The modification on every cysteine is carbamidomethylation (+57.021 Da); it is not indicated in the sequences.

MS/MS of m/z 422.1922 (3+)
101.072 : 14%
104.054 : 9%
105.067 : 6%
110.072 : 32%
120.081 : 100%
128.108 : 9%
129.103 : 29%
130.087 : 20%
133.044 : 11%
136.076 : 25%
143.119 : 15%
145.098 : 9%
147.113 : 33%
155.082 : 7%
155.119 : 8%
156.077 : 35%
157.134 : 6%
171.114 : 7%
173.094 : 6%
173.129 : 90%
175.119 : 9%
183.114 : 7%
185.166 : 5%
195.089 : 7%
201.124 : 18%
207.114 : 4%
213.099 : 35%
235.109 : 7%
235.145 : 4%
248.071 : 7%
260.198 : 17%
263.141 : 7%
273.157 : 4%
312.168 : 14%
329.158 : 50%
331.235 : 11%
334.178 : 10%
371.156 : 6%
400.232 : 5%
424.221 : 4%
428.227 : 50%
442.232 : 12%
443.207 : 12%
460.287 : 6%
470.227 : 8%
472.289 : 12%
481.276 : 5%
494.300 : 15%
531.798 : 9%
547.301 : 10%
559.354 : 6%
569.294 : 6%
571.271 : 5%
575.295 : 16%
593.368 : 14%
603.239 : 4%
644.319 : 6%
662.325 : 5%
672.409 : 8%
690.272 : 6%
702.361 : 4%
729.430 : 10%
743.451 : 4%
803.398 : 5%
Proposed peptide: RGDVFSCMVGH
How sure: confident
Modified residues: only the fixed ones
Monoisotopic mass: 1263.5489 Da
Error: +4.7 ppm
Bond coverage: 8 of 10
Measured neutral mass: 1263.555 Da
Order taken from the database: R1-D3
Ions assigned:
104.054 → immonium M
110.072 → immonium H
120.081 → immonium F
133.044 → immonium C(cam)
156.077 → y1
195.089 → y2-H2O
213.099 → y2
312.168 → y3
329.158 → b3
334.178 → internal VFS
400.232 → a4
428.227 → b4
443.207 → y4
547.301 → a5
575.295 → b5
603.239 → y5
644.319 → b6-H2O
662.325 → b6
690.272 → y6

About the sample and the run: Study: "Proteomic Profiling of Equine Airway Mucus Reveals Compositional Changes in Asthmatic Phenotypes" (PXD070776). Sample source (organism): Equus caballus. Recorded for this sample: material: airway mucus from bronchoalveolar lavage fluid; extract: Alcian Blue precipitated mucus pellet, FASP tryptic digest. Proteins were proteolysed with trypsin. Acquisition details: instrument Q Exactive HF, fragmentation HCD.